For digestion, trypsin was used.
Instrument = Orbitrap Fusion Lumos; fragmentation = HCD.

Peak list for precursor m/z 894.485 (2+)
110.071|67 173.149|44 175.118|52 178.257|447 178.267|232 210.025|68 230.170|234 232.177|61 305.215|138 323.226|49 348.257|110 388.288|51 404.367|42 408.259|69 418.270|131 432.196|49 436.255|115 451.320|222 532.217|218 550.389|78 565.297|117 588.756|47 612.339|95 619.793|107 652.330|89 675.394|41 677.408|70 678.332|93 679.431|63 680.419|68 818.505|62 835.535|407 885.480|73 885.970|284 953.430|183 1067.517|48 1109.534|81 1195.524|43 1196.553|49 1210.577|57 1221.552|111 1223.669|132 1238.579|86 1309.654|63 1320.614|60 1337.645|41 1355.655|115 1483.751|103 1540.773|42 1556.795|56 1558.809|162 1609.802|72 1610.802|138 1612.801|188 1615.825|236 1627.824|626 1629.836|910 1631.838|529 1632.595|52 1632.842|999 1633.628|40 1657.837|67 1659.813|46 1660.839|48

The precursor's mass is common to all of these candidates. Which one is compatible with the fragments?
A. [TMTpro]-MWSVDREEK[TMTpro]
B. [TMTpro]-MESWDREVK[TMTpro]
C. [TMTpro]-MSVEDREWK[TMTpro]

Answer: B

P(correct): 99%
Fragment matches: 451.320 y_1, 550.389 y_2, 679.431 y_3, 835.535 y_4, 418.270 y_4^2, 1223.669 y_7, 612.339 y_7^2, 436.255 b_1, 565.297 b_2, 652.330 b_3, 953.430 b_5, 1109.534 b_6, 1238.579 b_7, 619.793 b_7^2, 1337.645 b_8, 818.505 y_4-17, 1221.552 b_7-17, 1320.614 b_8-17, 408.259 a_1, 1210.577 a_7, 1309.654 a_8, 885.480 parent-18^2, 885.970 parent-17^2, 305.215 whole tag